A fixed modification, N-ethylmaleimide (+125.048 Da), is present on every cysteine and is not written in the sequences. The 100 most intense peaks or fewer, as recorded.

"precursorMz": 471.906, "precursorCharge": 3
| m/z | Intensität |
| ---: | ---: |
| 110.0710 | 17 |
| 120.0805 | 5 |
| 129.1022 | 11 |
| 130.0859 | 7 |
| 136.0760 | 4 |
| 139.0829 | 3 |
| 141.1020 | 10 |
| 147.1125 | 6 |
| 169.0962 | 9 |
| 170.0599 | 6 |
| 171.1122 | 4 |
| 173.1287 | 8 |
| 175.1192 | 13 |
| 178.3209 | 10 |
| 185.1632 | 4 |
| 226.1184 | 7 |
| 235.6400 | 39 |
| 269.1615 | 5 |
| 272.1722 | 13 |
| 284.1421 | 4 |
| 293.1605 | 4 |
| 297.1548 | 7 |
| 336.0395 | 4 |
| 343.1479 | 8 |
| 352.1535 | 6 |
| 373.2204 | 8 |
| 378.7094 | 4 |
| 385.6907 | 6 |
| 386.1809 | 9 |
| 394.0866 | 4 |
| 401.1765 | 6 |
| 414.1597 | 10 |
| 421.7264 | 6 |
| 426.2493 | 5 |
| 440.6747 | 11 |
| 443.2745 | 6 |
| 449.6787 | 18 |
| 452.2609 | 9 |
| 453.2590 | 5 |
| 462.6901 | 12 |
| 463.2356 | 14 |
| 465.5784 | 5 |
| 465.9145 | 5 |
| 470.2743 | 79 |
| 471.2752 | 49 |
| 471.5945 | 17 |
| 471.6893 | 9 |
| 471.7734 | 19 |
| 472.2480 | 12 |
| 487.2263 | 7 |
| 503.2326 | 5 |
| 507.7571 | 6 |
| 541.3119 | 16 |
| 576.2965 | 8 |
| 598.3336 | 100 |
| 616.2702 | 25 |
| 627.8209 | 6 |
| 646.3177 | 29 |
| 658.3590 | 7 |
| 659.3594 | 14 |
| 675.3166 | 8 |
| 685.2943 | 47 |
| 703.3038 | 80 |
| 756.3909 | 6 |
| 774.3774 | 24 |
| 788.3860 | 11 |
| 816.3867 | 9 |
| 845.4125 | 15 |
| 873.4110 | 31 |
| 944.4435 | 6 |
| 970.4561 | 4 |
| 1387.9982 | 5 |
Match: RNDTESIGAPTPR
How sure: near certain
Modifications: none
Formula: C57H96N20O22
Theoretical neutral mass: 1412.7008 Da
Bond coverage: 10 of 12
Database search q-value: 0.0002
Precursor neutral mass: 1412.696 Da
Order taken from the database: R1-D3
Labelled peaks: {"598.3336": "y6", "703.3038": "b6", "470.2743": "y4", "471.2752": "y4 isotope", "685.2943": "b6-H2O", "235.6400": "y4²⁺", "873.4110": "b8", "616.2702": "b5", "541.3119": "y5", "845.4125": "a8", "272.1722": "y2", "175.1192": "y1", "141.1020": "internal-AP-CO", "816.3867": "b7", "386.1809": "b3", "452.2609": "y4-H2O", "169.0962": "internal-AP", "343.1479": "b6-H2O²⁺", "373.2204": "y3", "226.1184": "internal-GAP", "487.2263": "b4", "944.4435": "b9", "352.1535": "b6²⁺", "171.1122": "internal-IG"}

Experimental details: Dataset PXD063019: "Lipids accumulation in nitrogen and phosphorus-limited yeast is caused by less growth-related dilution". Species in the dataset: Yarrowia lipolytica and Rhodotorula toruloides. The sample: strain: IFO0880; material: cells; method: label-free data-dependent acquisition, Orbitrap Fusion Lumos. Digestion enzyme: trypsin. Peptide fragmentation: HCD.